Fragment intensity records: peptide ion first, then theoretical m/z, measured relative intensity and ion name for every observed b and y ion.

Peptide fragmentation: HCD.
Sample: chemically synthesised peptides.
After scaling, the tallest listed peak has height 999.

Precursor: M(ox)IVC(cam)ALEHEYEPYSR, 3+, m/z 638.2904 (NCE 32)
175.12 170 y1
261.13 400 b2
261.64 60 y4 2+
360.20 270 b3
425.21 50 y3
522.27 839 y4
540.74 380 y8 2+
550.25 30 b9 2+
591.26 30 b5
605.26 50 y9 2+
651.31 250 y5
661.80 160 y10 2+
697.32 310 y11 2+
704.35 30 b6
777.34 719 y12 2+
814.37 509 y6
826.87 999 y13 2+
833.39 40 b7
883.41 130 y14 2+
943.42 440 y7
1080.47 390 y8
1209.52 190 y9
1322.60 80 y10
1393.64 40 y11

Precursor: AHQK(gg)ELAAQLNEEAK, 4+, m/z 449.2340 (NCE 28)
147.11 170 y1
209.10 280 b2
218.15 330 y2
298.16 60 b7 3+
321.84 40 b8 3+
337.16 130 b3
347.19 160 y3
354.67 60 b5 2+
411.22 170 b6 2+
446.74 549 b7 2+
476.24 390 y4
482.25 999 b8 2+
483.25 130 b12 3+
546.28 450 b9 2+
579.30 40 b4
590.28 939 y5
602.83 70 b10 2+
703.36 460 y6
708.34 160 b5
821.43 130 b6
892.46 180 b7
963.50 230 b8

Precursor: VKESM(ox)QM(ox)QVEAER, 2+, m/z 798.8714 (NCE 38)
175.12 999 y1
228.17 939 b2
304.16 200 y2
357.21 859 b3
375.20 999 y3
504.24 939 y4
603.31 759 y5
731.37 859 y6
749.34 220 y12 2+
878.40 340 y7
1006.46 280 y8
1369.57 120 y11

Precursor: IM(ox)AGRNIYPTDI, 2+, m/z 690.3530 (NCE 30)
132.10 40 y1
247.13 140 y2
261.13 80 b2
330.17 60 b6 2+
348.18 80 y3
386.71 100 b7 2+
445.23 609 y4
468.24 70 b8 2+
516.77 30 b9 2+
567.29 30 b10 2+
608.29 110 y5
624.81 40 b11 2+
659.33 50 b6
772.41 200 b7
935.48 999 b8
1048.54 30 y9
1119.58 170 y10
1133.58 60 b10
1248.60 40 b11

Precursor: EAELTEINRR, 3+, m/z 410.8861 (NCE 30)
175.12 70 y1
201.09 40 b2
223.14 10 y3 2+
279.68 140 y4 2+
344.20 190 y5 2+
394.72 999 y6 2+
445.26 10 y3
451.26 759 y7 2+
515.79 509 y8 2+
551.30 120 y9 2+
558.35 10 y4

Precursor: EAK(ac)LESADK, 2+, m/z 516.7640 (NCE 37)
147.11 260 y1
201.09 30 b2
262.14 440 y2
333.18 220 y3
371.19 190 b3
416.72 110 y7 2+
420.21 729 y4
452.24 20 y8 2+
549.25 709 y5
662.34 999 y6
832.44 200 y7
903.48 40 y8

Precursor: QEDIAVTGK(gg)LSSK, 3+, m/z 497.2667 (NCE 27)
147.11 70 y1
234.14 100 y2
258.11 60 b2
321.18 180 y3
338.70 40 y5 2+
367.21 200 y6 2+
373.14 50 b3
417.74 629 y7 2+
434.26 210 y4
467.27 140 y8 2+
486.22 110 b4
502.79 210 y9 2+
557.26 410 b5
616.85 80 y11 2+
656.33 130 b6
676.40 150 y5
733.42 699 y6
834.47 999 y7
933.54 120 y8
1004.57 90 y9